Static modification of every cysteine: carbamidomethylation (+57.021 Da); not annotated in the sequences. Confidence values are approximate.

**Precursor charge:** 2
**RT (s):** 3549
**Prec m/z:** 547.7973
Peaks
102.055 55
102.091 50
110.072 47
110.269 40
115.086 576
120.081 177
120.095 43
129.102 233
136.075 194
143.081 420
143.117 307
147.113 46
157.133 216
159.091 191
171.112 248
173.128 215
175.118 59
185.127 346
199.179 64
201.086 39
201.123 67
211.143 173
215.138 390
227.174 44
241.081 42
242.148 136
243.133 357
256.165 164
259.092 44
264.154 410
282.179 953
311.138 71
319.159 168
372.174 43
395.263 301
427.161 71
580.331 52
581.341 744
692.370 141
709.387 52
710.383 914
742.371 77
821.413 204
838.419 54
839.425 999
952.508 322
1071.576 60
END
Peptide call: AALEEWLPR[+10.0083]
Reliability: 0.99
Lower-ranked matches: none in contention
Modifications: a heavy SILAC label on R9 | Monoisotopic mass: 1093.5796 Da | Mass error: +0.4 ppm | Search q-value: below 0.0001 | Taxon: Homo sapiens | Measured neutral mass: 1093.580 Da
Peak labels: 102.055 E immonium, 115.086 a2, 143.081 b2, 159.091 W immonium, 185.127 y1, 211.143 internal LP, 215.138 internal LE-CO, 241.081 internal EE-H2O, 243.133 internal LE, 256.165 b3, 259.092 internal EE, 282.179 y2, 372.174 internal LEE, 395.263 y3, 581.341 y4, 692.370 y5-H2O, 710.383 y5, 821.413 y6-H2O, 839.425 y6, 952.508 y7

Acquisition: Sampled organism(s): Homo sapiens. The study seeks nuclear proteins that bind specifically to nucleosomes carrying H2A lysine 119 monoubiquitination. Immobilised unmodified H2A or H2AK119ub1 mononucleosomes were incubated with SILAC light or heavy 293T nuclear extracts, and the pull-downs were combined and analysed in forward and label-swapped reverse experiments, each in duplicate. Recorded for this sample: strain: HEK293T; material: nuclear extract pull-down; extract: mononucleosome pull-down, in-gel digest; bait: H2AK119ub1 mononucleosome and unmodified H2A mononucleosome mixed. Protease: trypsin. Measured on Q Exactive (HCD).